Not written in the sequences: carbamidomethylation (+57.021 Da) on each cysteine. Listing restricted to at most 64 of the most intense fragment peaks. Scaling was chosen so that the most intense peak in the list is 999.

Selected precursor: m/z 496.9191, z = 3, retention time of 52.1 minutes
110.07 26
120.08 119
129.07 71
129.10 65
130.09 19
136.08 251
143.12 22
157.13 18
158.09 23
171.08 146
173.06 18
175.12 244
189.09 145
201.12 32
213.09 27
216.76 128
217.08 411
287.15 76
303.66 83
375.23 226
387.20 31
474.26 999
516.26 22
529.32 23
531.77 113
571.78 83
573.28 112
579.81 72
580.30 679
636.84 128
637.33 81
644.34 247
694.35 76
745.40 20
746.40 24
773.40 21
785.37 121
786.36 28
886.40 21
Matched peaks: 175.12 [y1]; 375.23 [y3]; 644.34 [y6]; 474.26 [y8++]; 531.77 [y9++]; 580.30 [y10++]; 387.20 [y10+++]; 636.84 [y11++]; 694.35 [y12++]; 217.08 [b2]; 158.09 [y1-NH3]; 571.78 [y10-NH3++]; 189.09 [a2]; 173.06 [GD internal]; 201.12 [TV internal]; 213.09 [PN[+0.9840] internal]; 516.26 [PN[+0.9840]FR internal]; 120.08 [immonium F]
Assignment: TDIPN[+0.9840]FRPGDTVR (confident, 99%)
Modifications: deamidation on N5
Chemical formula: C64H101N19O22
Calculated monoisotopic mass: 1487.7369 Da
Explained intensity: 72%
Bonds covered: 8 of 12
Measured neutral mass: 1487.735 Da
Order not fixed by the main ion series: F6-R7, P8-D10, T11-V12

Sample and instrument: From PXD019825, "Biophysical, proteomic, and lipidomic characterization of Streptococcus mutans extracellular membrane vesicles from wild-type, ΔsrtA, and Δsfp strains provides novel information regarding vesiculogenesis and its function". The biological source of the sample is Streptococcus mutans serotype C. Recorded for this sample: material: cytoplasmic membrane; medium: Terleckyj defined medium; genotype: wild type. The peptides result from digestion with trypsin. Run on Q Exactive HF.